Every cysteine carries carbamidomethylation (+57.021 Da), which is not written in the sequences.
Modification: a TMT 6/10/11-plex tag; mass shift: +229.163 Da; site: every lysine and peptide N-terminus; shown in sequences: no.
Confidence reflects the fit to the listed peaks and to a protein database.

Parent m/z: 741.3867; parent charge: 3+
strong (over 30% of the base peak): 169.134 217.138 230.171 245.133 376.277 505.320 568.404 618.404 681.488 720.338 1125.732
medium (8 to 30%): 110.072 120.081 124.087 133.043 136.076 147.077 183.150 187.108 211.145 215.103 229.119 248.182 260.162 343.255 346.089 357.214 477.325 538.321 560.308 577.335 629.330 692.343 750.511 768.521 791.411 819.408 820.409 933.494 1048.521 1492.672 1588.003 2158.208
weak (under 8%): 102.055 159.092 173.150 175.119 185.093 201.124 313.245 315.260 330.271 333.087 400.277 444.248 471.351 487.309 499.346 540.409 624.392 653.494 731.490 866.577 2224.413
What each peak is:
* 376.277 = y(1)
* 505.320 = y(2)
* 618.404 = y(3)
* 731.490 = y(4)
* 343.255 = b(1)
* 400.277 = b(2)
* 560.308 = b(3)
* 720.338 = b(4)
* 819.408 = b(5)
* 487.309 = y(2)-H2O
* 315.260 = a(1)
* 692.343 = a(4)
* 791.411 = a(5)
* 346.089 = internal DDD
* 102.055 = imm E
* 133.043 = imm C(cam)
* 230.171 = whole tag
Putative peptide: LGCCVIDVDDDILEK
Est. probability: 0.99
Calculated monoisotopic mass: 2221.1376 Da
Matched intensity: 34%
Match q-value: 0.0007
Protein match: Threonine synthase-like 1 (THNSL1, Q8IYQ7)
Residues: 79-93
Neutral mass: 2221.138 Da

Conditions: Taxon: Homo sapiens. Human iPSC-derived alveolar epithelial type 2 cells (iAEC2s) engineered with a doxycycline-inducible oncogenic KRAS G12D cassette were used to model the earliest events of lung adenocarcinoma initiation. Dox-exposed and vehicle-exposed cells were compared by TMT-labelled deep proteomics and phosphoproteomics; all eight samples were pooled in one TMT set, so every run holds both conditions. The protease used was trypsin. The mass spectrometer used for acquisition was Q Exactive HF-X. Note that fragments of known charge are reported as if singly charged.